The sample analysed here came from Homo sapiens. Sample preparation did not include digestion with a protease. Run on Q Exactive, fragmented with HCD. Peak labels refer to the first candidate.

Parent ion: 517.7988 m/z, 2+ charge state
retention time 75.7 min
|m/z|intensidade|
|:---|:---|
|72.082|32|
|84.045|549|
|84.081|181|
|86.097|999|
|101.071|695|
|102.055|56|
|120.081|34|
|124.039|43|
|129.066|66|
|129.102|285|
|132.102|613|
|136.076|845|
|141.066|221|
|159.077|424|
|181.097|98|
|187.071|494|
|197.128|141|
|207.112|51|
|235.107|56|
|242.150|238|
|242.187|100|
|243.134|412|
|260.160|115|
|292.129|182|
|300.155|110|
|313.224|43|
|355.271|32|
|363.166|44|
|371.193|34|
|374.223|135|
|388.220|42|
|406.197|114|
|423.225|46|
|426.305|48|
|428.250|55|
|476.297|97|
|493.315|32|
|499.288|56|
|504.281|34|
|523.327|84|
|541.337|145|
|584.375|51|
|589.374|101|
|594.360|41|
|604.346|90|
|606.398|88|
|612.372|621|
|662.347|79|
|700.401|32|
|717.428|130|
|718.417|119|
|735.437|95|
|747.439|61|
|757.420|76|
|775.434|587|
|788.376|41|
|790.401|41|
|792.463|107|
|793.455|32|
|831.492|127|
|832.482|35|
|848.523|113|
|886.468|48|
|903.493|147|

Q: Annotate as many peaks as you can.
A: y_1 +L (132.102), y_2 +Q (260.160), y_3 +Y (423.225), y_6 +KIA (735.437), y_7 +L (848.523), b_2 +GE (187.071), b_3 +L (300.155), b_4 +K (428.250), b_5 +I (541.337), b_6 +A (612.372), b_7 +Y (775.434), b_7++ (388.220), b_8 +Q (903.493), y_2-H2O (242.150), y_2-NH3 (243.134), y_3-NH3 (406.197), y_6-NH3 (718.417), y_7-NH3 (831.492), b_5-H2O (523.327), b_6-H2O (594.360), b_7-H2O (757.420), b_8-NH3 (886.468), a_2 (159.077), a_6 (584.375), a_7 (747.439), internal-AY-CO (207.112), internal-AY (235.107), internal-LK (242.187), internal-YQ (292.129), internal-KIA (313.224), internal-LKI (355.271), internal-AYQ (363.166), internal-LKIA (426.305), Imm-E-H2O (84.045), Imm-K-NH3 (84.081), Imm-L/I (86.097), Imm-Q (101.071), Imm-E (102.055), Imm-Y (136.076)

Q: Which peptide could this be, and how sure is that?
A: GELKIAYQL
Match confidence: high

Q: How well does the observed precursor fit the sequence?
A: Using the theoretical m/z of 517.7977, one obtains an error of +2.2 ppm.